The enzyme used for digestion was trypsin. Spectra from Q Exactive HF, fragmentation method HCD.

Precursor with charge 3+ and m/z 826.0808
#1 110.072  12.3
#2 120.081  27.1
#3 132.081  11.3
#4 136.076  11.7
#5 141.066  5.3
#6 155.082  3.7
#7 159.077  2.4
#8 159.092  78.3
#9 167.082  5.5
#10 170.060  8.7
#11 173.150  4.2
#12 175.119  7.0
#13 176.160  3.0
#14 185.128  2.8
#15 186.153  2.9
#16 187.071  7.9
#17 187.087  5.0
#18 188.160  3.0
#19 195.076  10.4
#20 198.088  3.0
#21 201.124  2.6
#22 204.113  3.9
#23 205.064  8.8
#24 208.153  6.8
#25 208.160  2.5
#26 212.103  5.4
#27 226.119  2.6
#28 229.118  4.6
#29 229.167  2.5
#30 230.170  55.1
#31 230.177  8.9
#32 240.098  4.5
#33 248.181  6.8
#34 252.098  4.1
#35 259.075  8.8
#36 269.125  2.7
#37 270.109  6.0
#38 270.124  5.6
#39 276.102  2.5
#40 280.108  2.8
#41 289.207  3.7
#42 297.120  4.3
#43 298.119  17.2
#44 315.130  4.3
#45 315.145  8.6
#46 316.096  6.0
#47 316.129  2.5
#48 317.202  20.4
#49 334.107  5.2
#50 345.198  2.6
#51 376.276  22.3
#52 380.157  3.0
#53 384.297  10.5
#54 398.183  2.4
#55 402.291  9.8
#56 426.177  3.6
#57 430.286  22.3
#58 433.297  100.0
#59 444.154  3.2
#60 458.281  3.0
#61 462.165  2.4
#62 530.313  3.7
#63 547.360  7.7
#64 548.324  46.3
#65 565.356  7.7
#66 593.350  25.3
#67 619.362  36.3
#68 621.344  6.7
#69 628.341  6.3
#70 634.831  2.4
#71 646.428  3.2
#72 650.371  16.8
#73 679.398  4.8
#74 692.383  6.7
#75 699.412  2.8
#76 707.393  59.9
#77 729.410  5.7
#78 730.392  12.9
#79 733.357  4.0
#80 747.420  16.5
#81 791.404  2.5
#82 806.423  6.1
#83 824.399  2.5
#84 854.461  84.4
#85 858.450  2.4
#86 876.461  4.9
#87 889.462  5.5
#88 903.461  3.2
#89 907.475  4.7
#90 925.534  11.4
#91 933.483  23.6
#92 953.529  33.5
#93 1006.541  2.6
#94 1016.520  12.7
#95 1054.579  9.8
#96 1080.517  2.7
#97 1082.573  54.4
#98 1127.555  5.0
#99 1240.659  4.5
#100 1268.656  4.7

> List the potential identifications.
[+229.1629]-SLYGGFVEWQM[+15.9949]GEQADGK[+229.1629], secure, 99%

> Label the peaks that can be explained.
ion	m/z
y2	433.30
b6	854.46
immonium W	159.09
b5	707.39
whole tag	230.17
b8	1082.57
y3	548.32
y4	619.36
b7	953.53
immonium F	120.08
b3	593.35
y7	933.48
b2	430.29
y1	376.28
b1	317.20
int EW-18	298.12
b4	650.37
y5	747.42
y5-17	730.39
y8-64	1016.52
immonium Y	136.08
a7	925.53
a2	402.29
a8	1054.58
int M[+15.9949]G	205.06
int WQ	315.15
int GE	187.07
a3	565.36
int M[+15.9949]GE-18	316.10
y5-18	729.41
int M[+15.9949]GE	334.11
y6	876.46
a5	679.40
b9	1268.66
int VE	229.12
a9	1240.66
int GEQ-18	297.12
int GEQ	315.13
y3-18	530.31
a1	289.21
y8	1080.52
int VE-28	201.12
int EW	316.13
int QM[+15.9949]	276.10
int GE-28	159.08
int QM[+15.9949]GE	462.17
y6-18	858.45

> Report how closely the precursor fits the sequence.
The error is +2.4 ppm relative to the theoretical m/z of 826.0788.

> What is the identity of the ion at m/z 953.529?
m/z 953.529 represents b7, namely the first 7 residues (SLYGGFV), charge 1+.